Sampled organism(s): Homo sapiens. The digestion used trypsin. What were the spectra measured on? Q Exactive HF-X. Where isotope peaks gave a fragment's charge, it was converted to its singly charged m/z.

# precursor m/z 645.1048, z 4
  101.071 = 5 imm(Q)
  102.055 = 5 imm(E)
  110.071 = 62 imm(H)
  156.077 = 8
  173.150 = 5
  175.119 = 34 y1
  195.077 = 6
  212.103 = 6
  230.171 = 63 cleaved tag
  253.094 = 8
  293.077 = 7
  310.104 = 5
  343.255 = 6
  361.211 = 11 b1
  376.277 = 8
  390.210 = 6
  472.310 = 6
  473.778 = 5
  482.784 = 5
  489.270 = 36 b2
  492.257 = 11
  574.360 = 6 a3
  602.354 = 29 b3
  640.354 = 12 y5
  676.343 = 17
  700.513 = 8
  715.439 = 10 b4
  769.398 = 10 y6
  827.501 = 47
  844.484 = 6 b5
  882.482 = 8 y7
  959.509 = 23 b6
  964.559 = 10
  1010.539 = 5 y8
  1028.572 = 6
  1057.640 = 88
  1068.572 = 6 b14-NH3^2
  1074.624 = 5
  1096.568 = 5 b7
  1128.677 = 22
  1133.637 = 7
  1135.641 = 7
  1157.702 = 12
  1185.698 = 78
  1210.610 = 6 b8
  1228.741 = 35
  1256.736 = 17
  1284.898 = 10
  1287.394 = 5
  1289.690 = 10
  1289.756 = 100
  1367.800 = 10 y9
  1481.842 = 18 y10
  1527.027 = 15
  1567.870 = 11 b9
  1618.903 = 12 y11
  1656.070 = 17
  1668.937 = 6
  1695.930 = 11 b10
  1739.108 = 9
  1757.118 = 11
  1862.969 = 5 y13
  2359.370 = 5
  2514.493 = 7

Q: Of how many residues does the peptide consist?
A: 17 residues long.

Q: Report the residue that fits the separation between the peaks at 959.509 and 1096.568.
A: The observed gap, 137.059, agrees with the residue mass of histidine (H), 137.059.

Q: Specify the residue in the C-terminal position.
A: R (arginine).

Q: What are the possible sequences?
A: (tmt)-MQILEDHNK(tmt)QLESQLHR
Estimated probability: 99%
Alternative assignments: nothing close

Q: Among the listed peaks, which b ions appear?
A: b1, b2, b3, b4, b5, b6, b7, b8, b9 and b10.